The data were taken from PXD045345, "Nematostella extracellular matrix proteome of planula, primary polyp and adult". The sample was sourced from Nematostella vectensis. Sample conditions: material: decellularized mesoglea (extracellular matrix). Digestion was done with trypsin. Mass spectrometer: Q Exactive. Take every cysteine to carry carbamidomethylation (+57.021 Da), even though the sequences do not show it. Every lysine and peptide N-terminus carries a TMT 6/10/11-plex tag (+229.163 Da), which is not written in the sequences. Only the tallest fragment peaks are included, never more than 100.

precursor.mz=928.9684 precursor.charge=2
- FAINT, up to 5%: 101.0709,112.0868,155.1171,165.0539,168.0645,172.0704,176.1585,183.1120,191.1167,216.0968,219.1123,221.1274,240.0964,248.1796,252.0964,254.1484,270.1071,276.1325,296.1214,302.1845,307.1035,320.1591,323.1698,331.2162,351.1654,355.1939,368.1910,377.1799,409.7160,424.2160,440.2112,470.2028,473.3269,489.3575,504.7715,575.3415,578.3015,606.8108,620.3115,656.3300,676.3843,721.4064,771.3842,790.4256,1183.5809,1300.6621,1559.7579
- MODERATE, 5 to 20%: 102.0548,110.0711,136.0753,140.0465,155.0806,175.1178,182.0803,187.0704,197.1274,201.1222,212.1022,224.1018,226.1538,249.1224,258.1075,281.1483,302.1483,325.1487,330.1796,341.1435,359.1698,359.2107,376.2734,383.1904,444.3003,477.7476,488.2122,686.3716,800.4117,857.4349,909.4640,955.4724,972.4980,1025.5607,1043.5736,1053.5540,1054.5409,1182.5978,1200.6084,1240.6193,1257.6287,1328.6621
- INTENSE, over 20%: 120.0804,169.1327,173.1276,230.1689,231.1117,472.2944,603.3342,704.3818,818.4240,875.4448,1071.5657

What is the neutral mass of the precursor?
1855.922 Da. Working: subtract the proton mass 1.00728 from the m/z, then multiply by 2.

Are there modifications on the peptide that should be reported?
Modifications to report: none.

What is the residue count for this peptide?
Its length is 15 residues.

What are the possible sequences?
EIMTNGPVEGAFTVY (secure)

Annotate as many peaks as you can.
102.0548: Imm-E, 120.0804: Imm-F, 136.0753: Imm-Y, 155.0806: int(GP), 169.1327: int(PV-28), 172.0704: int(NG), 173.1276: int(TV-28), 182.0803: y1, 183.1120: int(TV-18), 187.0704: int(EG), 191.1167: int(AF-28), 197.1274: int(PV), 201.1222: int(TV), 216.0968: int(TN), 219.1123: int(AF), 221.1274: int(FT-28), 230.1689: tag ion, 231.1117: int(FT-18), 240.0964: int(EGA-18), 249.1224: int(FT), 254.1484: int(GPV), 258.1075: int(EGA), 276.1325: int(GAF), 281.1483: y2, 302.1483: int(AFT-18), 320.1591: int(AFT), 331.2162: a1, 359.2107: b1, 368.1910: int(NGPV), 377.1799: int(GAFT), 383.1904: int(GPVE), 444.3003: a2, 472.2944: b2, 575.3415: a3, 603.3342: b3, 676.3843: a4, 686.3716: b4-18, 704.3818: b4, 790.4256: a5, 800.4117: b5-18, 818.4240: b5, 857.4349: b6-18, 875.4448: b6, 955.4724: b7-17, 972.4980: b7, 1043.5736: a8, 1053.5540: b8-18, 1054.5409: b8-17, 1071.5657: b8, 1182.5978: b9-18, 1183.5809: b9-17, 1200.6084: b9, 1257.6287: b10, 1300.6621: a11, 1328.6621: b11, 1559.7579: b13-17

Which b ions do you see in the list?
b1, b2, b3, b4, b5, b6, b7, b8, b9, b10 and b11.

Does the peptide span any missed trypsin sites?
No.